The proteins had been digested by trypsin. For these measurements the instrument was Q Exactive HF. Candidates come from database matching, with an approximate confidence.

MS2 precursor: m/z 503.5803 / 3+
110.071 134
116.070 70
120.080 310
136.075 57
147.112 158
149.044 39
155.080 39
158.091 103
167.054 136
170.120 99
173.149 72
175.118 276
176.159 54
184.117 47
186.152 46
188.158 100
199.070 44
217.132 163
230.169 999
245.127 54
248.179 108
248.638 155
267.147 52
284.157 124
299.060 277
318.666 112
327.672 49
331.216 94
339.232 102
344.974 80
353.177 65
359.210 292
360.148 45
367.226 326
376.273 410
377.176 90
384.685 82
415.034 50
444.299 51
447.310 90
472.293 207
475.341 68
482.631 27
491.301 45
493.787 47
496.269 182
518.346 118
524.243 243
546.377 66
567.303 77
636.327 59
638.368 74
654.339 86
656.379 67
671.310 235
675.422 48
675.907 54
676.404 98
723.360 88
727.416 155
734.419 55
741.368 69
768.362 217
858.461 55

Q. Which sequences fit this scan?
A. [TMT6plex]-HEASSPFFSDR 99%

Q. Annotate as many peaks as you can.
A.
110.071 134 Imm-H
116.070 70 ?
120.080 310 Imm-F
136.075 57 ?
147.112 158 ?
149.044 39 ?
155.080 39 ?
158.091 103 y1-NH3+
167.054 136 ?
170.120 99 ?
173.149 72 ?
175.118 276 y1+
176.159 54 ?
184.117 47 b1++
186.152 46 ?
188.158 100 ?
199.070 44 ?
217.132 163 ?
230.169 999 cleaved tag
245.127 54 ?
248.179 108 ?
248.638 155 b2++
267.147 52 ?
284.157 124 b3++
299.060 277 ?
318.666 112 b4-H2O++
327.672 49 b4++
331.216 94 ?
339.232 102 a1+
344.974 80 ?
353.177 65 ?
359.210 292 ?
360.148 45 y3-NH3+
367.226 326 b1+
376.273 410 ?
377.176 90 y3+
384.685 82 y6++
415.034 50 ?
444.299 51 ?
447.310 90 ?
472.293 207 ?
475.341 68 ?
482.631 27 ?
491.301 45 ?
493.787 47 ?
496.269 182 b2+
518.346 118 ?
524.243 243 y4+
546.377 66 ?
567.303 77 b3+
636.327 59 b4-H2O+
638.368 74 ?
654.339 86 b4+
656.379 67 ?
671.310 235 y5+
675.422 48 ?
675.907 54 ?
676.404 98 ?
723.360 88 b5-H2O+
727.416 155 ?
734.419 55 ?
741.368 69 b5+
768.362 217 y6+
858.461 55 ?